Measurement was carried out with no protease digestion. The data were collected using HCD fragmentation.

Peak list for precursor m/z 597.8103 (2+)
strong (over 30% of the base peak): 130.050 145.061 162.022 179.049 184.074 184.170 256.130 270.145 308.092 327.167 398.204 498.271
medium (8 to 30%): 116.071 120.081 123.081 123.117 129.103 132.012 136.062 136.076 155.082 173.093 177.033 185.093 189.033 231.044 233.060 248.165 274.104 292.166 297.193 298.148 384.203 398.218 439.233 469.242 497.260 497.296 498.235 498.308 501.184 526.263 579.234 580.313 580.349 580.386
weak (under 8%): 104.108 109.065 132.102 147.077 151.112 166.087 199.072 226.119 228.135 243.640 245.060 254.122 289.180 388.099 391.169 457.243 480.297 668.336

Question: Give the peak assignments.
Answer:
mz,ion
116.07,y(1)
155.08,y(2)-H2O
173.09,y(2)
185.09,b(2)
228.14,a(3)
256.13,b(3)
270.15,y(3)
327.17,b(4)
398.20,b(5)
469.24,b(6)
498.27,a(7)
526.26,b(7)
580.31,y(7)-H2O
668.34,b(9)

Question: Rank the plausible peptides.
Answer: (+42.01)-AAAAAAGAASGLPGP - 99%

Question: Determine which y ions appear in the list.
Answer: y1, y2 and y3.